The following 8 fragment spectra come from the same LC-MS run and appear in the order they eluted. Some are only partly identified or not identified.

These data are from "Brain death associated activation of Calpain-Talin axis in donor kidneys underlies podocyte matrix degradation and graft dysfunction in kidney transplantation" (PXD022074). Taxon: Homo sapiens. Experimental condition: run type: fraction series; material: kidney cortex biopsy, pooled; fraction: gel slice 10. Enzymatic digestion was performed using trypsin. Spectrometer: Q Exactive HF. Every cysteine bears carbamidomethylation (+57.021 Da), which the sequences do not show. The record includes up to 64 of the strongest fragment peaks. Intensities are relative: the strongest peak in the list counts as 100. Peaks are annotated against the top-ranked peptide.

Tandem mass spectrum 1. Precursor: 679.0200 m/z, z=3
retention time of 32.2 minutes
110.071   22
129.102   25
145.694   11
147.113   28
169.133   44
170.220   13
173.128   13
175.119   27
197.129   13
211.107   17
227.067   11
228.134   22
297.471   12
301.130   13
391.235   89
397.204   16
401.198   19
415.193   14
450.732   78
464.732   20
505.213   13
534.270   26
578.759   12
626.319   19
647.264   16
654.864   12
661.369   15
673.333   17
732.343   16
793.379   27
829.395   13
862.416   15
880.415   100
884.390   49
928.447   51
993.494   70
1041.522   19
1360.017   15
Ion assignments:
mz,ion
147.113,y1 +K
397.204,y3 +YS
534.270,y4 +H
793.379,y7 +STA
880.415,y8 +S
993.494,y9 +I
228.134,b2 +VQ
732.343,b6
829.395,b7 +P
415.193,b7(2+)
928.447,b8 +V
464.732,b8(2+)
1041.522,b9 +I
129.102,y1-18
862.416,y8-18
211.107,b2-17
169.133,PV-28 internal
197.129,PV internal
301.130,HY internal
110.071,immonium H
Call: VQDKTCPVIISSTAHYSK selected as M+1
Probability correct: 0.99
Other contenders: none in contention
Theoretical neutral mass: 2033.0252 Da

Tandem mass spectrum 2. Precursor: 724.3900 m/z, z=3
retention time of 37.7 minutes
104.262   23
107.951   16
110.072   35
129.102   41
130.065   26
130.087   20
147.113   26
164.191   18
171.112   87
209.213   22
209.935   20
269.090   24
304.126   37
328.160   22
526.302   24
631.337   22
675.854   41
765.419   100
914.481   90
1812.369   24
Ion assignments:
mz,ion
147.113,y1 +K
765.419,y13(2+)
171.112,b2 +VA
526.302,b6
129.102,y1-18
130.087,y1-17
328.160,AANA internal
110.072,immonium H
Call: VAANAVDPKNDSHVLIELHK selected as M+1
Probability correct: 0.35
Other contenders: VAAN(+0.98)AVDPKNDSHVLIELHK (0.20)
The 1 Da shift has two readings: isotope or deamidation.

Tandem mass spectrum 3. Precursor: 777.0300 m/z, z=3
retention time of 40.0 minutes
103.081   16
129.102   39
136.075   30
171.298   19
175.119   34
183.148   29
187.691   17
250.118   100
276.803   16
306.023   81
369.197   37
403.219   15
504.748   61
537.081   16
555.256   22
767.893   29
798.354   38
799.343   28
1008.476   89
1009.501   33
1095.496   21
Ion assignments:
mz,ion
175.119,y1 +R
369.197,y3 +GH
555.256,y5 +AD
798.354,y7 +NE
1008.476,y9 +PL
504.748,y9(2+)
136.075,immonium Y
Call: N(+0.98)YEENAKAELASPLNEADGHR
Probability correct: 0.40
Other contenders: NYEEN(+0.98)AKAELASPLNEADGHR (0.25); NYEENAKAELASPLNEADGHR selected as M+1 (0.25)
The 1 Da shift has two readings: isotope or deamidation.

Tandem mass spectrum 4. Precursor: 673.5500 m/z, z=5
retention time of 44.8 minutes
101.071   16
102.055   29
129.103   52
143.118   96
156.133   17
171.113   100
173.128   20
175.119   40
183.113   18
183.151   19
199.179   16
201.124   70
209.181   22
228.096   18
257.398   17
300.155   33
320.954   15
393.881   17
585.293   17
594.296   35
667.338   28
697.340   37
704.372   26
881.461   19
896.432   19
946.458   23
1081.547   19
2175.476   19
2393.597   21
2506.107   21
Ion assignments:
mz,ion
175.119,y1 +R
697.340,y5
881.461,y7 +AI
1081.547,y9 +EA
171.113,b2 +VA
300.155,b3 +E
585.293,b6 +VEG
143.118,a2
101.071,immonium Q
102.055,immonium E
Call: VAEVEGEQVDNKAKLEATLQEEAAIQQEHR selected as M+1
Probability correct: 0.50
Other contenders: none in contention

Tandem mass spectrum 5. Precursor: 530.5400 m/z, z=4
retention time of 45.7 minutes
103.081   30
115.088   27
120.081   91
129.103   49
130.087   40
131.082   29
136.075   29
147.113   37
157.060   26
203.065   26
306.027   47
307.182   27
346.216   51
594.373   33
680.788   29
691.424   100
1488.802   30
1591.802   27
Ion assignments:
mz,ion
147.113,y1 +K
594.373,y5
691.424,y6 +P
346.216,y6(2+)
203.065,b2 +SD
129.103,y1-18
130.087,y1-17
120.081,immonium F
Call: SDPKLPDDTTFPLPPPRPK selected as M+1
Probability correct: 0.60
Other contenders: none in contention

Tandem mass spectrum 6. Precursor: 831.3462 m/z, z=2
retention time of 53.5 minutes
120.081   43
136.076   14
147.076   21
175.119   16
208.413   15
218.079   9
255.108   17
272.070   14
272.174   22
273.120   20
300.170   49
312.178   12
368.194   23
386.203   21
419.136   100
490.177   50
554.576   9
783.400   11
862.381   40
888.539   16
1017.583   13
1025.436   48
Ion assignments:
mz,ion
175.119,y1 +R
312.178,y2 +H
862.381,y8
1025.436,y9 +Y
272.070,b2 +CQ(-17.03)
419.136,b3 +F
490.177,b4 +A
120.081,immonium F
136.076,immonium Y
Call: CQ(-17.03)FAFYGGESGYHR
Probability correct: 0.75
Other contenders: none in contention

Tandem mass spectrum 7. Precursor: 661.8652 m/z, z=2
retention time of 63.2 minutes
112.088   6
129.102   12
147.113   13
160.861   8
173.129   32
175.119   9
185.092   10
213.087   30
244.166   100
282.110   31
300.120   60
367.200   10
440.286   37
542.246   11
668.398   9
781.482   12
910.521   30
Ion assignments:
mz,ion
147.113,y1 +K
244.166,y2 +P
440.286,y4 +PV
668.398,y6 +DI
781.482,y7 +I
910.521,y8 +E
213.087,b2 +(+26.02)-EG
300.120,b3 +S
542.246,b5 +IE
129.102,y1-18
282.110,b3-18
185.092,a2
Call: (+26.02)-EGSIEIDIPVPK
Probability correct: 0.90
Other contenders: none in contention
Theoretical neutral mass: 1321.7129 Da

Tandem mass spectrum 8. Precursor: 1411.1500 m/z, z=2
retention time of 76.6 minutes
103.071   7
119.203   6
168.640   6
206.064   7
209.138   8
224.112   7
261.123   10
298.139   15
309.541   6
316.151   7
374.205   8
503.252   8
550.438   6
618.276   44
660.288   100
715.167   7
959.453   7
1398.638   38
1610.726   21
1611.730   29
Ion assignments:
mz,ion
660.288,y5
959.453,y7 +WI
1610.726,y13
316.151,b3 +DSL
298.139,b3-18
261.123,YP internal
374.205,LYP internal
503.252,PYLE internal
618.276,PYLED internal
1611.730,y13 iso1
Call: DSLYPYLEDIPDPEVNWIPCNNR selected as M+2
Probability correct: 0.60
Other contenders: none in contention